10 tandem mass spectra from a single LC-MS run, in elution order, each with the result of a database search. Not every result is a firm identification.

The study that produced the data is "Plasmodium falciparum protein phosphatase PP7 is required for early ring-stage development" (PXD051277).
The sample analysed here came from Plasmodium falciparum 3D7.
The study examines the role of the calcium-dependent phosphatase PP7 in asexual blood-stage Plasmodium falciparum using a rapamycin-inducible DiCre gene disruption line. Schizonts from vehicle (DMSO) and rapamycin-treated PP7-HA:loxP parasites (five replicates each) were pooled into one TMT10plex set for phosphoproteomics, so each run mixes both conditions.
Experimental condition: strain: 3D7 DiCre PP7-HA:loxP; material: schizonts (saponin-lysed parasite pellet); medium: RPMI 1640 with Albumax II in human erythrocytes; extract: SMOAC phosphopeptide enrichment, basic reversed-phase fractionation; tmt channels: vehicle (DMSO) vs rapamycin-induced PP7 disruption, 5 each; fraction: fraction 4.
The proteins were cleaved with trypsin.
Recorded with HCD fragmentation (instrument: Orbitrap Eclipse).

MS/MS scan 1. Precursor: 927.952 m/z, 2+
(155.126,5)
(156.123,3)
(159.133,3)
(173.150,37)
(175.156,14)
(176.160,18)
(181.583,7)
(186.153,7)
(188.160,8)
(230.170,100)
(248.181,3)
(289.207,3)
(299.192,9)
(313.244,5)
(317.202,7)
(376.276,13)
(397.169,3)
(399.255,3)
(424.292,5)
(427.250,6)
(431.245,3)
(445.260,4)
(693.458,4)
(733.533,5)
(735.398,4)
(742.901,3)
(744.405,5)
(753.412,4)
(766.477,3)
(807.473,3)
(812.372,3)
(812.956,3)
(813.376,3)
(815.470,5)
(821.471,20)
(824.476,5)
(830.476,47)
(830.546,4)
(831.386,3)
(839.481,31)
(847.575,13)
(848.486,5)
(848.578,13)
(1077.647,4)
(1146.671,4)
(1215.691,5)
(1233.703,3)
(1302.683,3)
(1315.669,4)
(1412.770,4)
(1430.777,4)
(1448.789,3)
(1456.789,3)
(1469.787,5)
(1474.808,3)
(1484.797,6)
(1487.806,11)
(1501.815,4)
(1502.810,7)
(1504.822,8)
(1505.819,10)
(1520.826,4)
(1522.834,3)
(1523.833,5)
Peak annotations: 230.170 (tag ion), 376.276 (y1), 848.578 (y3 13C), 847.575 (y3), 317.202 (b1), 427.250 (b2-H2O), 733.533 (y2), 830.546 (y3-NH3), 445.260 (b2), 289.207 (a1)
Best hit: (tmt)-SQS(ph)S(ph)NDNK(tmt)K(tmt) (prob. 0.75) / (tmt)-S(ph)QS(ph)SNDNK(tmt)K(tmt) (prob. 0.10) / (tmt)-S(ph)QSS(ph)NDNK(tmt)K(tmt) (prob. 0.05)
The site of the modification is ambiguous.

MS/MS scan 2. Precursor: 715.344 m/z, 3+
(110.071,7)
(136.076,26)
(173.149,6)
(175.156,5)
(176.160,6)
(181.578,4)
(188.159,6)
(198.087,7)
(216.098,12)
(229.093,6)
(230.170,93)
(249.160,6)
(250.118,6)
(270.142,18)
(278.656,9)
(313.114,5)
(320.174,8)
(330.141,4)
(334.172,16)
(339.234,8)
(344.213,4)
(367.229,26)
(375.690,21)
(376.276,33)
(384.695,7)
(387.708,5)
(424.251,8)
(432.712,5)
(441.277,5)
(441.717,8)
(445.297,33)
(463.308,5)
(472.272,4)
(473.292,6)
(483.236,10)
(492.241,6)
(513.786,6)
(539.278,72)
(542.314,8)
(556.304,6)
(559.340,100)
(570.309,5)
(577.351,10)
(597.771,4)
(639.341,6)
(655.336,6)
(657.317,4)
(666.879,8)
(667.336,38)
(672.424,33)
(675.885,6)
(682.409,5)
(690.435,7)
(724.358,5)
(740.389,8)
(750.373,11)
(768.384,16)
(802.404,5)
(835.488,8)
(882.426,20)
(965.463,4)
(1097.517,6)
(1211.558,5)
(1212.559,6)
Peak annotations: 559.340 (y3-H3PO4), 230.170 (tag ion), 539.278 (b3), 667.336 (b4), 376.276 (y1), 445.297 (y2-H3PO4), 672.424 (y4-H3PO4), 136.076 (imm(Y)), 367.229 (b1), 375.690 (b5-H2O^2+), 882.426 (b6), 270.142 (b3^2+), 334.172 (b4^2+), 768.384 (b5), 216.098 (TN internal), 750.373 (b5-H2O), 483.236 (b7-H2O^2+), 835.488 (y5-H3PO4), 441.717 (b6^2+), 740.389 (a5), 424.251 (b2), 339.234 (a1), 110.071 (imm(H)), 198.087 (TN-H2O internal), 384.695 (b5^2+), 639.341 (a4), 229.093 (NN internal), 1097.517 (b8), 492.241 (b7^2+), 1212.559 (b9 13C), 432.712 (b6-H2O^2+), 1211.558 (b9), 330.141 (NTN internal), 657.317 (y3), 965.463 (b7-H2O), 597.771 (b9-NH3^2+)
Best hit: (tmt)-HGDQTNTNNYINS(ph)K(tmt) (prob. 0.99)

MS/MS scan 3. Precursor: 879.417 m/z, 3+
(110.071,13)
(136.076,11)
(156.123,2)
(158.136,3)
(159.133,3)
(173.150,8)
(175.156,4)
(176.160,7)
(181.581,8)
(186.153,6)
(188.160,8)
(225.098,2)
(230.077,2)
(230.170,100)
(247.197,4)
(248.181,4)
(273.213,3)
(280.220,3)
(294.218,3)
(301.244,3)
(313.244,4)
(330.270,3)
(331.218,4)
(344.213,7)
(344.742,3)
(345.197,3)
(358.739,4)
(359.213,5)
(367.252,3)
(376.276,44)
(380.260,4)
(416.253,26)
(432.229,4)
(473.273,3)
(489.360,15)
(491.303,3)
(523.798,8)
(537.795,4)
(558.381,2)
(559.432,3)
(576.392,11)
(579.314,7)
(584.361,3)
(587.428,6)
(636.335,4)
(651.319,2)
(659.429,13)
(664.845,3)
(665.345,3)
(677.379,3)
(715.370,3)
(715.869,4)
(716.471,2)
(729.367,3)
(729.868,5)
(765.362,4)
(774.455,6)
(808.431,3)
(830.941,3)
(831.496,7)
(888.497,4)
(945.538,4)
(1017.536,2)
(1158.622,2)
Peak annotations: 230.170 (tag ion), 376.276 (y1), 416.253 (b3^2+), 489.360 (y2), 659.429 (y4-CH4SO), 576.392 (y3), 579.314 (b6-H3PO4^2+), 831.496 (b3), 587.428 (b1), 774.455 (y5-CH4SO), 729.868 (b9-H3PO4^2+ 13C), 888.497 (y6-CH4SO), 636.335 (b7-H3PO4^2+), 537.795 (b5^2+), 945.538 (b4), 358.739 (b2^2+), 473.273 (b4^2+), 665.345 (b8-H3PO4^2+ 13C), 729.367 (b9-H3PO4^2+), 664.845 (b8-H3PO4^2+), 294.218 (b1^2+), 559.432 (a1), 1017.536 (y7-CH4SO), 716.471 (b2), 558.381 (y3-H2O)
Best hit: (tmt)-K(tmt)EDNET(ph)NGEENDM(ox)SLK(tmt) (prob. 0.99)

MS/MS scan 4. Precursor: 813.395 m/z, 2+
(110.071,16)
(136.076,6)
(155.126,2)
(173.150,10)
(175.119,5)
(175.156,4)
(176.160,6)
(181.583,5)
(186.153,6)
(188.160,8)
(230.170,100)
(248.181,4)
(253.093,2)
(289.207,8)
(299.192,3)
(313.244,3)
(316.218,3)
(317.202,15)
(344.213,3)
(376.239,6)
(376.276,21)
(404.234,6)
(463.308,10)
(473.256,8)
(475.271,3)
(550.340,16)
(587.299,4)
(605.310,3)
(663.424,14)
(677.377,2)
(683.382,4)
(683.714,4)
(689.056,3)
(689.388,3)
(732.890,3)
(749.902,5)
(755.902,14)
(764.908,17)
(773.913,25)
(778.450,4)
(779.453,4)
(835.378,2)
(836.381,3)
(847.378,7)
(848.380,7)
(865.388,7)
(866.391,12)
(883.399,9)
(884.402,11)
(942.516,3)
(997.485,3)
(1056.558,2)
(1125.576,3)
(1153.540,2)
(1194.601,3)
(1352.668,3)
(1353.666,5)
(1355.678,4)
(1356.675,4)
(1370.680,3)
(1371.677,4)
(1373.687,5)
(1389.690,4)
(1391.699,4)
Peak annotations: 230.170 (tag ion), 376.276 (y1), 550.340 (y3), 317.202 (b1), 663.424 (y4), 463.308 (y2), 289.207 (a1), 473.256 (b3-H3PO4), 865.388 (b6-H3PO4), 136.076 (imm(Y)), 404.234 (b2), 376.239 (a2), 587.299 (b4-H3PO4), 778.450 (y5)
Best hit: (tmt)-SSS(ph)NYDISSK(tmt) (prob. 0.90) / (tmt)-SSSNY(ph)DISSK(tmt) (prob. 0.05)
The site of the modification is ambiguous.

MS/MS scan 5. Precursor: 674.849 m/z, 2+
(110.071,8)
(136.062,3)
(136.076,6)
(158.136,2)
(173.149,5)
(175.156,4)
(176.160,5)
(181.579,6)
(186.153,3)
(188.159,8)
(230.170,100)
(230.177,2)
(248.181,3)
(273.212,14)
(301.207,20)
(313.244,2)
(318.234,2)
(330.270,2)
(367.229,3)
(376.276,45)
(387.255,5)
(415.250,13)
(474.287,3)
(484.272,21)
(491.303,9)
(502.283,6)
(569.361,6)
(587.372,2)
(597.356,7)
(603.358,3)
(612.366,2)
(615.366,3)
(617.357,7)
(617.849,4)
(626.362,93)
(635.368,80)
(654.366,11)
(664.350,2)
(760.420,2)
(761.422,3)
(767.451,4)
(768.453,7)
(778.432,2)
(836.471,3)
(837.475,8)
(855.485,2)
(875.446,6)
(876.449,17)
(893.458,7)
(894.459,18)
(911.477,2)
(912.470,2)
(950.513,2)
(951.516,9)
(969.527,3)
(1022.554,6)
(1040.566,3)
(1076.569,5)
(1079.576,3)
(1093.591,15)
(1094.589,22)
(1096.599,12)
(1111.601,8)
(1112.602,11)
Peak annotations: 230.170 (tag ion), 376.276 (y1), 484.272 (b3-H3PO4), 301.207 (b1), 273.212 (a1), 415.250 (b2), 654.366 (y3), 491.303 (y2), 597.356 (b4-H3PO4), 875.446 (b6-H3PO4), 136.076 (imm(Y)), 387.255 (a2), 767.451 (y4), 836.471 (y5-H3PO4), 950.513 (y6-H3PO4), 760.420 (b5-H3PO4)
Best hit: (tmt)-ANS(ph)IYDK(tmt) (prob. 0.99)

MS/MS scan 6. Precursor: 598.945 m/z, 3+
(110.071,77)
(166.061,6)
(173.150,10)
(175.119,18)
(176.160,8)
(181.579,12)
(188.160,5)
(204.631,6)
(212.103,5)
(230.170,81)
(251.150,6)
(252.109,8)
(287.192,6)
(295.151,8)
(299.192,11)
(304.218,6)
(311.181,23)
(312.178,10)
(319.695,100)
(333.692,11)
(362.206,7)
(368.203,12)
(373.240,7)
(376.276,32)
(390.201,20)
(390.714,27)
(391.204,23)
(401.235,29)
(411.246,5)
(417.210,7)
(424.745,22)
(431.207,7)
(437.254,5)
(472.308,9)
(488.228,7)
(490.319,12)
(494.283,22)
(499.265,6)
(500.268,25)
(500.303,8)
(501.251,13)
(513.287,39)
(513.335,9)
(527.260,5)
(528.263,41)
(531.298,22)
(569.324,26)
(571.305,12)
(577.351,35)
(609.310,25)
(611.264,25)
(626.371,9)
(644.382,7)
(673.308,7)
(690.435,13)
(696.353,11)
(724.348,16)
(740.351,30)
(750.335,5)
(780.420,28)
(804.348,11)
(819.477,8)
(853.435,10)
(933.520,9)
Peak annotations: 230.170 (tag ion), 110.071 (imm(H)), 740.351 (y6-CH4SO), 401.235 (b2), 780.420 (b6-H3PO4), 569.324 (b4-H3PO4), 609.310 (y5-CH4SO), 494.283 (y4-CH4SO), 175.119 (y1), 804.348 (y6), 312.178 (y2), 853.435 (y7-CH4SO), 472.308 (a3), 500.303 (b3), 295.151 (y2-NH3), 673.308 (y5), 373.240 (a2), 287.192 (b1), 411.246 (y3)
Best hit: (tmt)-GNVS(ph)PNIMDM(ox)VHR (prob. 0.95)

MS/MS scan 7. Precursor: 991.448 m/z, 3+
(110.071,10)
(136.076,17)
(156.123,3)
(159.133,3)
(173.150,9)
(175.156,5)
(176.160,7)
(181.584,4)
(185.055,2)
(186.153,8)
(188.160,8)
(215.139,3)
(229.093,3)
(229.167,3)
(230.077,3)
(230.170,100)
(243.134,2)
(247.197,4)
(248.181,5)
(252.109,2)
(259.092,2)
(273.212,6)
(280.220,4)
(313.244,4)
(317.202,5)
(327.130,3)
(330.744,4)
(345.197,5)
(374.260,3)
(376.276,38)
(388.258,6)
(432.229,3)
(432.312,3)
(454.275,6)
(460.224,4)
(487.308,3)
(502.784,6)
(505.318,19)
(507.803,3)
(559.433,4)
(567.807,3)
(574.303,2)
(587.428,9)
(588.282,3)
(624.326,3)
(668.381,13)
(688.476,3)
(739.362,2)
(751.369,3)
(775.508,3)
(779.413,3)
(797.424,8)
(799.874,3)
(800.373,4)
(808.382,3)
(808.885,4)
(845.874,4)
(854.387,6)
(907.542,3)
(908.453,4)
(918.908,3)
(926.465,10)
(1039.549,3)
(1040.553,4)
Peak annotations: 230.170 (tag ion), 376.276 (y1), 505.318 (y2), 136.076 (imm(Y)), 668.381 (y3), 926.465 (y5), 587.428 (b1), 797.424 (y4), 388.258 (b3^2+), 502.784 (b5-H3PO4^2+), 559.433 (a1), 908.453 (y5-H2O), 1040.553 (y6 13C), 1039.549 (y6), 487.308 (y2-H2O), 779.413 (y4-H2O), 688.476 (b2), 624.326 (b7-H3PO4^2+), 775.508 (b3)
Best hit: (tmt)-K(tmt)TSC(cam)S(ph)ENNDDDEIEEYEK(tmt) (prob. 0.98)

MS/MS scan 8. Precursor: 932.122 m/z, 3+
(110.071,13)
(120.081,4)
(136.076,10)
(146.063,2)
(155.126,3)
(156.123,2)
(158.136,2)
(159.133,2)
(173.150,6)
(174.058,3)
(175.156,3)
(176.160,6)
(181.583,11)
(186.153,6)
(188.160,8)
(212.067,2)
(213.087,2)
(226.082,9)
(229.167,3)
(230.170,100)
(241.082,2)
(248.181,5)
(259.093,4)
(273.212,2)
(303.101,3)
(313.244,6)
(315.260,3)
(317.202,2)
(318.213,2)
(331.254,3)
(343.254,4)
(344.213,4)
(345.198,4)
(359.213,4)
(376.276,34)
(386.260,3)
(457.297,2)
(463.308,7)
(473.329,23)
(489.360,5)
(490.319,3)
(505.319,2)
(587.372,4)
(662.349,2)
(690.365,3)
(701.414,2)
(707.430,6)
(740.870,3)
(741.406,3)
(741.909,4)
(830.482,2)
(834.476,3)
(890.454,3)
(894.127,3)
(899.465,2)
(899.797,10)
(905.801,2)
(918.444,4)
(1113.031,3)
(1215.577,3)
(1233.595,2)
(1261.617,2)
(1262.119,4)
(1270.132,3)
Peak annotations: 230.170 (tag ion), 376.276 (y1), 473.329 (y2), 136.076 (imm(Y)), 587.372 (y3), 120.081 (imm(F)), 741.909 (y10^2+ 13C), 918.444 (b5), 303.101 (b2), 741.406 (y10^2+), 174.058 (b1), 890.454 (a5), 1215.577 (b8-H3PO4), 701.414 (y4), 146.063 (a1), 899.465 (prec-H3PO4^3+)
Best hit: (ac)-MEEEK(tmt)LS(ph)DRYVSFQNNPK(tmt) (prob. 0.45) / (ac)-MEEEK(tmt)LSDRYVS(ph)FQNNPK(tmt) (prob. 0.25) / (ac)-MEEEK(tmt)LSDRY(ph)VSFQNNPK(tmt) (prob. 0.20)
The site of the modification is ambiguous.

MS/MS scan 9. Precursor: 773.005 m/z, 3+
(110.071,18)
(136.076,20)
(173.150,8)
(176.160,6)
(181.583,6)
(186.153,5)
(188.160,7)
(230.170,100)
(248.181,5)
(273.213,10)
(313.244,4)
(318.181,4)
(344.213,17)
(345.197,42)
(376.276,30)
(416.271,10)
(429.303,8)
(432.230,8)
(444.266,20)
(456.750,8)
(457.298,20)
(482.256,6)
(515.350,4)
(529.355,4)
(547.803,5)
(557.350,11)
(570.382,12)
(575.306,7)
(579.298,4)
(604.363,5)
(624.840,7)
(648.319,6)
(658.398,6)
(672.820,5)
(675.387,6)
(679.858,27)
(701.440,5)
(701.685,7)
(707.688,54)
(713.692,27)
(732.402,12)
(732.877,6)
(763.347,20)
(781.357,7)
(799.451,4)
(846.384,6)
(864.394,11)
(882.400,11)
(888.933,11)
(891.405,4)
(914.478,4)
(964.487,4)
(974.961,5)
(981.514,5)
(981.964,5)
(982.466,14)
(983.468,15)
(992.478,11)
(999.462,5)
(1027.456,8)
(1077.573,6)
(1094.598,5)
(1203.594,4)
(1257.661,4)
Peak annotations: 230.170 (tag ion), 345.197 (b1), 376.276 (y1), 679.858 (y9-H3PO4^2+), 136.076 (imm(Y)), 763.347 (b5-H3PO4), 732.402 (y4-NH3), 864.394 (b6-H3PO4), 432.230 (b2), 1027.456 (b7-H3PO4), 456.750 (y5^2+), 648.319 (b4-H3PO4), 675.387 (y3-NH3), 981.514 (y6-H3PO4), 547.803 (y7-H3PO4^2+), 1094.598 (y7-H3PO4), 579.298 (b3), 1257.661 (y8-H3PO4), 515.350 (y2-NH3)
Best hit: (tmt)-DSFS(ph)DTYIS(ph)YGC(cam)RK(tmt) (prob. 0.75) / (tmt)-DSFSDT(ph)YIS(ph)YGC(cam)RK(tmt) (prob. 0.25)
The site of the modification is ambiguous.

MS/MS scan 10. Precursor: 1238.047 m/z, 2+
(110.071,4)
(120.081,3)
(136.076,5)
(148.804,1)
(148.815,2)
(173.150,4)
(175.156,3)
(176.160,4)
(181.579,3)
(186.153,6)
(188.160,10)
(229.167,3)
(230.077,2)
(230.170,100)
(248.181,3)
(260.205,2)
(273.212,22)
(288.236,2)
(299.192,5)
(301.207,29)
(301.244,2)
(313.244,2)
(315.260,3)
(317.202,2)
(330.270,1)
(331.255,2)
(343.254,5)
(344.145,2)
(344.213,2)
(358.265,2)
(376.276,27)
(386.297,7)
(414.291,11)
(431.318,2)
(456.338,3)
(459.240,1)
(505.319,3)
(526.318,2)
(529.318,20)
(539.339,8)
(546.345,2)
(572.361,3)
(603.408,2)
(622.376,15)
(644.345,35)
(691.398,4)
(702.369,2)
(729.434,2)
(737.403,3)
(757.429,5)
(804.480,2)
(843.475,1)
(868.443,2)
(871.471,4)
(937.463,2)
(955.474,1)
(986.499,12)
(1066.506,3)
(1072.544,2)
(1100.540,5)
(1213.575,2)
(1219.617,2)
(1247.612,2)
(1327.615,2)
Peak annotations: 230.170 (tag ion), 644.345 (b4), 301.207 (b1), 376.276 (y1), 273.212 (a1), 529.318 (b3), 986.499 (b7), 414.291 (b2), 539.339 (y2), 386.297 (a2), 136.076 (imm(Y)), 757.429 (b5), 1100.540 (b8), 871.471 (b6), 120.081 (imm(F)), 868.443 (y5-CH4SO), 230.077 (ND internal), 358.265 (y1-H2O), 1072.544 (a8), 729.434 (a5), 344.145 (IDD internal), 1247.612 (b9), 1219.617 (a9), 843.475 (a6)
Best hit: (tmt)-AIDDLNDNFES(ph)M(ox)DMYK(tmt) (prob. 0.60) / (tmt)-AIDDLNDNFES(ph)MDM(ox)YK(tmt) (prob. 0.35)
The site of the modification is ambiguous.